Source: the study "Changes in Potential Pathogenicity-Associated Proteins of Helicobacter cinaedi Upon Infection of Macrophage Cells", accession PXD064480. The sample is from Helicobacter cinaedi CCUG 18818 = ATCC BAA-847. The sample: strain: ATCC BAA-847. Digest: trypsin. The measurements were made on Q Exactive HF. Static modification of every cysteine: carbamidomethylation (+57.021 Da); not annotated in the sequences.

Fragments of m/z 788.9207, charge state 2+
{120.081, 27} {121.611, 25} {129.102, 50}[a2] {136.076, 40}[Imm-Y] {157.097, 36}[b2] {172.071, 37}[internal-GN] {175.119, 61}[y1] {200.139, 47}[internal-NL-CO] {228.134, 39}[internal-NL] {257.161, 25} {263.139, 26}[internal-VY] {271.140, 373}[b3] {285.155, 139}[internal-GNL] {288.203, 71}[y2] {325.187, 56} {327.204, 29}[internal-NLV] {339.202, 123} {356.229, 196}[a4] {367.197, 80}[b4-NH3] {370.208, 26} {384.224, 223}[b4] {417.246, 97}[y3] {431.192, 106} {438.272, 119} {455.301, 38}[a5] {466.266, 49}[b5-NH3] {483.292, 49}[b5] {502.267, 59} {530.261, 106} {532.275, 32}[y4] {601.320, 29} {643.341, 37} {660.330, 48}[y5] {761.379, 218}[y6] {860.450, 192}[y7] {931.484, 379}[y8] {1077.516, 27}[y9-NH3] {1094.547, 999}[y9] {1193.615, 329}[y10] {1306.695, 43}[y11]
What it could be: {"VGNLVYAVTQDELR": 0.99}
Modifications: none | Calculated monoisotopic mass: 1575.8257 Da | Explained intensity: 84% | Backbone bonds with an ion: 12 of 13 | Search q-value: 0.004 | Specificity: one end was not made by the enzyme | Residues the ladder does not order: V1-G2